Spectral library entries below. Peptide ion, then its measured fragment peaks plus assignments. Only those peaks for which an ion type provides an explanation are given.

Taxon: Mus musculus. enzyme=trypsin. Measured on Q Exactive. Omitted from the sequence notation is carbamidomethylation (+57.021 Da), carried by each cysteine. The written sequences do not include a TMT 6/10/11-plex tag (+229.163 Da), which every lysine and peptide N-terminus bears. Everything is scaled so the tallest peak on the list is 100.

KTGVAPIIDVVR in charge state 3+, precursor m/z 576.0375
-----
> [158.092]=15 <y1-NH3>
> [175.119]=75 <y1>
> [183.149]=12 <int(PI-CO)>
> [211.145]=10 <int(PI)>
> [230.170]=84 <cleaved tag>
> [294.218]=9 <b1²⁺>
> [373.255]=77 <y3>
> [422.787]=42 <b4²⁺>
> [439.255]=9 <int(PIID)>
> [458.306]=65 <b5²⁺>
> [506.833]=14 <b6²⁺>
> [563.376]=40 <b7²⁺>
> [570.360]=11 <p-NH3³⁺>
> [601.366]=15 <y5>
> [677.430]=100 <b9²⁺>
> [714.454]=11 <y6>
> [726.965]=9 <b10²⁺>
> [811.505]=34 <y7>
> [844.566]=11 <b4>
> [882.538]=16 <y8>
> [915.606]=12 <b5>
> [1139.672]=12 <y11>
-----
Confidence: firm

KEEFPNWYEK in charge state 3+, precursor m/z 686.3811
-----
> [120.081]=12 <F immonium>
> [136.076]=14 <Y immonium>
> [159.092]=22 <W immonium>
> [212.103]=12 <int(PN)>
> [230.170]=100 <cleaved tag>
> [358.739]=15 <b2²⁺>
> [376.276]=72 <y1>
> [423.260]=50 <b3²⁺>
> [496.796]=39 <b4²⁺>
> [505.318]=41 <y2>
> [545.322]=11 <b5²⁺>
> [602.342]=35 <b6²⁺>
> [668.382]=45 <y3>
> [680.705]=32 <p-NH3³⁺>
> [695.382]=13 <b7²⁺>
> [845.521]=17 <b3>
> [854.457]=19 <y4>
> [964.591]=12 <a4>
> [968.505]=12 <y5>
> [992.588]=11 <b4>
> [1065.556]=19 <y6>
> [1203.676]=11 <b6>
-----
Confidence: firm

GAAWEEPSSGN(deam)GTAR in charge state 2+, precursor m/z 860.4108
-----
> [112.087]=7 <R-NH3 immonium>
> [175.119]=45 <y1>
> [230.170]=60 <cleaved tag>
> [330.232]=10 <a2>
> [358.227]=24 <b2>
> [401.273]=7 <a3>
> [404.226]=100 <y4>
> [429.265]=45 <b3>
> [615.341]=25 <b4>
> [744.390]=48 <b5>
> [845.434]=14 <a6>
> [847.387]=57 <y9>
> [851.404]=24 <p-H2O²⁺>
> [873.430]=76 <b6>
> [1105.475]=9 <y11>
> [1291.544]=10 <y12>
> [1316.600]=24 <b11>
-----
Confidence: firm